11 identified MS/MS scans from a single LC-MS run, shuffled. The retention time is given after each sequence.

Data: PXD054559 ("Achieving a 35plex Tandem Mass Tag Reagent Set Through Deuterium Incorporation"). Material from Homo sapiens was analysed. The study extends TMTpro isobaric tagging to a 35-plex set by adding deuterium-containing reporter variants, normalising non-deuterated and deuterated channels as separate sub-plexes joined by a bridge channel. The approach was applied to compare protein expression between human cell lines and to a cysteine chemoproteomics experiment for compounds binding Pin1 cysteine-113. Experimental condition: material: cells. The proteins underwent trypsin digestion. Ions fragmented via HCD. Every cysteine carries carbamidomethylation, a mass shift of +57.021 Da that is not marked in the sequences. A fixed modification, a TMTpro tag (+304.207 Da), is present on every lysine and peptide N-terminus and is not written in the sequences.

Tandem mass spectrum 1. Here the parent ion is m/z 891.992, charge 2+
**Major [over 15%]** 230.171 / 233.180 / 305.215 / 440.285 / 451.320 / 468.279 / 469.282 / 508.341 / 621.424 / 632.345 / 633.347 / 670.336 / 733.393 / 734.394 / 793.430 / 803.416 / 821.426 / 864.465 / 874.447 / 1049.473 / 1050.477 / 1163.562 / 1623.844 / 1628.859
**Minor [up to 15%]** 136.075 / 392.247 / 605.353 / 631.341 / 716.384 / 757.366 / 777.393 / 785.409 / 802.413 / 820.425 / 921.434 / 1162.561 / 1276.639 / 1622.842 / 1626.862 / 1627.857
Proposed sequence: SYDSYEILGK (near certain, 99%)
Fragment matches:
  508.341 y(2)
  305.215 whole tag
  1049.473 b(6)
  451.320 y(1)
  670.336 b(3)
  621.424 y(3)
  392.247 b(1)
  1162.561 b(7)
  136.075 immonium Y
  757.366 b(4)
Eluted at 56.9 min

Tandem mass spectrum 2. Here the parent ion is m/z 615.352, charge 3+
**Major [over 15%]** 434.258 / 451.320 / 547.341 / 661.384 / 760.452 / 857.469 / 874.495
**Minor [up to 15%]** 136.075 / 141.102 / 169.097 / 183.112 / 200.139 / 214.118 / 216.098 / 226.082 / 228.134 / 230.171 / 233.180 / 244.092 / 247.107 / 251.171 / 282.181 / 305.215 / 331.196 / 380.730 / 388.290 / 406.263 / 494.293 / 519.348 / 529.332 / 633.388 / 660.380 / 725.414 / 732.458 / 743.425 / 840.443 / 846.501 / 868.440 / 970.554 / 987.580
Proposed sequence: EINVNINEYK (near certain, 99%)
Fragment matches:
  661.384 b(3)
  451.320 y(1)
  874.495 b(5)
  434.258 b(1)
  760.452 b(4)
  547.341 b(2)
  857.469 y(4)
  743.425 y(3)
  228.134 IN internal
  200.139 IN-CO internal
  732.458 a(4)
  136.075 immonium Y
  214.118 NV internal
  633.388 a(3)
  244.092 NE internal
  725.414 y(3)-H2O
  305.215 whole tag
  846.501 a(5)
  840.443 y(4)-NH3
  216.098 NE-CO internal
  226.082 NE-H2O internal
  406.263 a(1)
  529.332 b(2)-H2O
  519.348 a(2)
  987.580 b(6)
  970.554 y(5)
Eluted at 56.0 min

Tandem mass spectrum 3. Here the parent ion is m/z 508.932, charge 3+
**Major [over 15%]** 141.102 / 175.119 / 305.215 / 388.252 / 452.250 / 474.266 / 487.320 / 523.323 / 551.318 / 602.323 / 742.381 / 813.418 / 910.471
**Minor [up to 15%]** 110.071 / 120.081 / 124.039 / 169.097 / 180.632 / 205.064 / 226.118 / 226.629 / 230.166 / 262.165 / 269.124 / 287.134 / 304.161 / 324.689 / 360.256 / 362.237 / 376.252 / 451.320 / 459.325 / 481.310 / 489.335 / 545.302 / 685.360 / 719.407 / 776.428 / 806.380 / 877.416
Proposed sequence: M[Oxidation]VPAGM[Oxidation]GAGLER (near certain, 99%)
Fragment matches:
  452.250 b(1)
  551.318 b(2)
  602.323 y(6)
  742.381 y(8)-CH4SO
  813.418 y(9)-CH4SO
  175.119 y(1)
  910.471 y(10)-CH4SO
  474.266 y(4)
  487.320 b(2)-CH4SO
  523.323 a(2)
  305.215 whole tag
  141.102 PA-CO internal
  776.428 b(5)
  545.302 y(5)
  226.118 PAG internal
  685.360 y(7)-CH4SO
  806.380 y(8)
  169.097 PA internal
  877.416 y(9)
  304.161 y(2)
  719.407 b(4)
  205.064 GM[Oxidation] internal
  287.134 y(2)-NH3
Eluted at 47.4 min

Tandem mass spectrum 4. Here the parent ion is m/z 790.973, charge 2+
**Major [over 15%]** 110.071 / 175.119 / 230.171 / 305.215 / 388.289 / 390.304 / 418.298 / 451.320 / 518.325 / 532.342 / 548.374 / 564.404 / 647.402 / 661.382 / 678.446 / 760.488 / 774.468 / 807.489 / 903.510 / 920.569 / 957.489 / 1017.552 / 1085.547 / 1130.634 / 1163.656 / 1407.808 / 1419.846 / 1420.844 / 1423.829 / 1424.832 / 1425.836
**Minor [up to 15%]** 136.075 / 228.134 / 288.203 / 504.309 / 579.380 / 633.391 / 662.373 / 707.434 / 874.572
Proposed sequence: INEIENLK (very likely, 90%)
Fragment matches:
  451.320 y(1)
  661.382 b(3)
  418.298 b(1)
  305.215 whole tag
  390.304 a(1)
  1017.552 b(6)
  903.510 b(5)
  774.468 b(4)
  807.489 y(4)
  564.404 y(2)
  678.446 y(3)
  532.342 b(2)
  1130.634 b(7)
  1163.656 y(7)
  920.569 y(5)
  228.134 NL internal
  633.391 a(3)
Eluted at 59.5 min

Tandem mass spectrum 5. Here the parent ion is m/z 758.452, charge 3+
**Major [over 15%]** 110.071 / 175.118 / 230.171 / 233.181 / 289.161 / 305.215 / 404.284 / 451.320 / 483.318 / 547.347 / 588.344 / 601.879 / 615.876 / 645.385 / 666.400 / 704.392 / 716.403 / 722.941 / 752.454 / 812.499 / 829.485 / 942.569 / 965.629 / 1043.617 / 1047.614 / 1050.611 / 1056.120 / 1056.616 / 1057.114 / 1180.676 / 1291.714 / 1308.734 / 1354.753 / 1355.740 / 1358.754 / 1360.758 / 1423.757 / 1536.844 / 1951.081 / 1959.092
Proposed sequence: KIDQHTLLQSIVNR (very likely, 90%)
Fragment matches:
  1308.734 y(11)
  483.318 b(3)++
  1043.617 y(9)
  829.485 y(7)
  175.118 y(1)
  942.569 y(8)
  716.403 y(6)
  110.071 immonium H
  615.876 b(5)++
  1180.676 y(10)
  305.215 whole tag
  666.400 b(6)++
  588.344 y(5)
  1291.714 y(11)-NH3
  547.347 b(4)++
  1536.844 y(13)
  1423.757 y(12)
  965.629 b(3)
  722.941 b(7)++
  752.454 precursor-H2O+++
  289.161 y(2)
Eluted at 58.6 min

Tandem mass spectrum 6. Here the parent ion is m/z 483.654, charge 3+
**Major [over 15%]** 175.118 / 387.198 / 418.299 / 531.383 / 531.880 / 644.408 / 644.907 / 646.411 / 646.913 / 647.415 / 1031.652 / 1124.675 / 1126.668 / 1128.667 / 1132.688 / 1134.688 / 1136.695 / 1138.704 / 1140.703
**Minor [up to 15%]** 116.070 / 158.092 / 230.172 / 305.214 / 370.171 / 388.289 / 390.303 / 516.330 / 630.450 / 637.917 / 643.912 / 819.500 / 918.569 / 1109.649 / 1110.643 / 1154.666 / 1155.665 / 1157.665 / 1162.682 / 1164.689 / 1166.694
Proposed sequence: ILVKPDR (near certain, 98%)
Fragment matches:
  175.118 y(1)
  531.880 b(4)++
  531.383 b(2)
  418.299 b(1)
  387.198 y(3)
  1031.652 y(6)
  630.450 b(3)
  305.214 whole tag
  370.171 y(3)-NH3
  637.917 b(6)++
  918.569 y(5)
  516.330 y(6)++
  819.500 y(4)
  390.303 a(1)
  158.092 y(1)-NH3
Eluted at 36.1 min

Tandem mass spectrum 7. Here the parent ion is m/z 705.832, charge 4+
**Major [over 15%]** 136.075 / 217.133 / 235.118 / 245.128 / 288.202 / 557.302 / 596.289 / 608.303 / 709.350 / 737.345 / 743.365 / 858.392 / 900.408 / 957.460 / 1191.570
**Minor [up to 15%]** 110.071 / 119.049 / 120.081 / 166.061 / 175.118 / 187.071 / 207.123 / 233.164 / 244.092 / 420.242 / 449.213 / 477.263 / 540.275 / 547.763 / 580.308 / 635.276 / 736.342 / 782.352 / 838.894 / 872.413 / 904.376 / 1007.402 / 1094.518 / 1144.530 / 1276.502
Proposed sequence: DGMEYPFIGEGEPHVDGEPGDLR (near certain, 99%)
Fragment matches:
  136.075 immonium Y
  737.345 b(4)
  288.202 y(2)
  900.408 b(5)
  217.133 PF-CO internal
  858.392 y(8)
  743.365 y(7)
  557.302 y(5)
  608.303 b(3)
  245.128 PF internal
  957.460 y(9)
  1191.570 y(11)
  235.118 PH internal
  596.289 y(11)++
  709.350 a(4)
  782.352 y(15)++
  477.263 b(2)
  872.413 a(5)
  110.071 immonium H
  175.118 y(1)
  120.081 immonium F
  547.763 y(10)++
  580.308 a(3)
  838.894 y(16)++
  1094.518 y(10)
  635.276 PHVDGE internal
  187.071 GE internal
  207.123 PH-CO internal
  420.242 b(1)
  1144.530 b(7)
  244.092 GEG internal
  449.213 PHVD internal
  540.275 y(5)-NH3
Eluted at 65.1 min

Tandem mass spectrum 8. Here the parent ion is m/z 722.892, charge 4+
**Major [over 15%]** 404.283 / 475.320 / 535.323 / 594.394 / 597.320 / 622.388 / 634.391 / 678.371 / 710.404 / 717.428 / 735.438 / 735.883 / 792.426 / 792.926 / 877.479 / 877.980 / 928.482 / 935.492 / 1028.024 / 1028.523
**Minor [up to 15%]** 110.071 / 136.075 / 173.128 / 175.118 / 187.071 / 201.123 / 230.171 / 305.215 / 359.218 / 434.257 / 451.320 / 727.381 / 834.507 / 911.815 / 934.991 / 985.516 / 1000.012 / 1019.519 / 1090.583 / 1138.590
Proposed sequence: VMVTVGEDGLLDTVARPESLQQAR (near certain, 99%)
Fragment matches:
  877.980 y(16)++ isotope
  535.323 b(2)
  1028.523 y(19)++ isotope
  792.926 y(14)++ isotope
  678.371 y(12)++
  735.438 b(4)
  634.391 b(3)
  792.426 y(14)++
  717.428 b(4)-H2O
  877.479 y(16)++
  935.492 y(17)++ isotope
  404.283 b(1)
  735.883 y(13)++
  928.482 y(8)
  1028.024 y(19)++
  934.991 y(17)++
  175.118 y(1)
  173.128 VT-CO internal
  305.215 whole tag
  187.071 GE internal
  1138.590 y(10)-NH3
  1019.519 y(19)-NH3++
  834.507 b(5)
  201.123 VT internal
Eluted at 83.5 min

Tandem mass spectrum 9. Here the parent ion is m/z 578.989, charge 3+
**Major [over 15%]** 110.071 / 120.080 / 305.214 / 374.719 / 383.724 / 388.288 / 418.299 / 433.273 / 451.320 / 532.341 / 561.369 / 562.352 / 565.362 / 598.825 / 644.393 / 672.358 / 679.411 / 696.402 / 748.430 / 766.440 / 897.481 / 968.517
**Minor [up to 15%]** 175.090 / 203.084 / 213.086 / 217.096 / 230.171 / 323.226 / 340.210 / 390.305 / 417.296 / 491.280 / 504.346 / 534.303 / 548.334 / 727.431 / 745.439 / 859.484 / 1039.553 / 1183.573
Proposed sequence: QVFSMAAMNK (near certain, 99%)
Fragment matches:
  766.440 b(4)
  748.430 b(4)-H2O
  120.080 immonium F
  532.341 b(2)
  565.362 y(2)
  433.273 b(1)
  451.320 y(1)
  679.411 b(3)
  305.214 whole tag
  696.402 y(3)
  897.481 b(5)
  968.517 b(6)
  548.334 y(2)-NH3
  175.090 MA-CO internal
  1039.553 b(7)
  504.346 a(2)
  203.084 MA internal
Eluted at 60.6 min

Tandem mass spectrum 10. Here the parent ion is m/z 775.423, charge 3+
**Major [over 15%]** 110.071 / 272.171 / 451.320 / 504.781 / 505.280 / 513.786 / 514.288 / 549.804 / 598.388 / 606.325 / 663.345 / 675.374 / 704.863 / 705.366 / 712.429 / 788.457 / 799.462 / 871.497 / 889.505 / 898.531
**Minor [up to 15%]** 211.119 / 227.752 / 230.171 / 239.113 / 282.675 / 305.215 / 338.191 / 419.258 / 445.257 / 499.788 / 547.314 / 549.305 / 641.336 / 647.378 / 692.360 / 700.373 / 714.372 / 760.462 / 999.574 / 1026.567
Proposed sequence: NQQITHANNTVSNFK (near certain, 99%)
Fragment matches:
  110.071 immonium H
  675.374 b(3)
  889.505 b(5)
  799.462 y(4)
  788.457 b(4)
  451.320 y(1)
  712.429 y(3)
  598.388 y(2)
  705.366 b(10)-H2O++ isotope
  514.288 b(6)++ isotope
  606.325 b(8)++
  871.497 b(5)-H2O
  704.863 b(10)-H2O++
  898.531 y(5)
  513.786 b(6)++
  505.280 b(6)-H2O++ isotope
  504.781 b(6)-H2O++
  663.345 b(9)++
  419.258 b(1)
  547.314 b(2)
  549.305 b(7)++
  305.215 whole tag
  760.462 a(4)
  999.574 y(6)
  647.378 a(3)
  1026.567 b(6)
  211.119 TH-CO internal
  239.113 TH internal
  641.336 y(9)-NH3++
Eluted at 29.5 min

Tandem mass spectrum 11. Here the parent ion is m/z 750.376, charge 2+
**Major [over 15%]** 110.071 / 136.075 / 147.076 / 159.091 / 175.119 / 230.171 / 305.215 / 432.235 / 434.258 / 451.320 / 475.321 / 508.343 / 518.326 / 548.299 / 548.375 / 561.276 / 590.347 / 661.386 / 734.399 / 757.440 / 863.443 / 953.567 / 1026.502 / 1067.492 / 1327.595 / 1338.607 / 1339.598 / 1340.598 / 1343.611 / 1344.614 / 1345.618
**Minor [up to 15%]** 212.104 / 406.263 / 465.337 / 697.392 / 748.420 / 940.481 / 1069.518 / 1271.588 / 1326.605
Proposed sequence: EYVNEEWAR (near certain, 98%)
Fragment matches:
  136.075 immonium Y
  175.119 y(1)
  434.258 b(1)
  305.215 whole tag
  159.091 immonium W
  432.235 y(3)
  561.276 y(4)
  406.263 a(1)
Eluted at 33.4 min